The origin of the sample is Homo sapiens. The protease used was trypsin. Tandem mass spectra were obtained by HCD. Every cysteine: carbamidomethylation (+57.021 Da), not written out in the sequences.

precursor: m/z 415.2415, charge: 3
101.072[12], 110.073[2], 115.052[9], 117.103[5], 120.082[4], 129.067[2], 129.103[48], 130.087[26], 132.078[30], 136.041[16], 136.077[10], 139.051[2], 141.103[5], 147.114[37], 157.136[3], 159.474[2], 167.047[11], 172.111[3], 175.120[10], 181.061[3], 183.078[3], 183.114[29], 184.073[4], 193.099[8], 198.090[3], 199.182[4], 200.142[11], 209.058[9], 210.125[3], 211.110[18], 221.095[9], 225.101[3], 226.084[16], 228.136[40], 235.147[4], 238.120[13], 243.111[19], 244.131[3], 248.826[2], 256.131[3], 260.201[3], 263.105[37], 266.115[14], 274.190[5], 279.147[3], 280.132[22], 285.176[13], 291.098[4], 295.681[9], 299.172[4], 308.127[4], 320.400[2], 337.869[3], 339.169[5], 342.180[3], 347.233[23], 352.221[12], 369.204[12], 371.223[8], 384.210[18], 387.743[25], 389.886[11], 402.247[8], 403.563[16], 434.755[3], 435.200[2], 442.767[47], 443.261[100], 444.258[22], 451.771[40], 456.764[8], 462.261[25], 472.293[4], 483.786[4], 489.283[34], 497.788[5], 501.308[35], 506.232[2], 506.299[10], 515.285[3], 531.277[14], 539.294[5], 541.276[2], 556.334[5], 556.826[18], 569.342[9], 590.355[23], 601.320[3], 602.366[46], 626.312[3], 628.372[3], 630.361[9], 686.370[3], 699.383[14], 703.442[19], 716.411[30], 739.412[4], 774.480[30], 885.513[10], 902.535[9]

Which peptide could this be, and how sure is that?
1) NQVQALKDSLK	0.99

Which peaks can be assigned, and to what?
- 147.114: y(1)
- 260.201: y(2)
- 347.233: y(3)
- 462.261: y(4)
- 590.355: y(5)
- 295.681: y(5)^2+
- 703.442: y(6)
- 352.221: y(6)^2+
- 774.480: y(7)
- 387.743: y(7)^2+
- 902.535: y(8)
- 451.771: y(8)^2+
- 501.308: y(9)^2+
- 243.111: b(2)
- 342.180: b(3)
- 541.276: b(5)
- 129.103: y(1)-H2O
- 130.087: y(1)-NH3
- 885.513: y(8)-NH3
- 442.767: y(8)-H2O^2+
- 443.261: y(8)-NH3^2+
- 556.334: y(10)-H2O^2+
- 556.826: y(10)-NH3^2+
- 225.101: b(2)-H2O
- 226.084: b(2)-NH3
- 200.142: int(QV-CO)
- 228.136: int(QV)
- 244.131: int(KD)
- 299.172: int(VQA)
- 101.072: immonium Q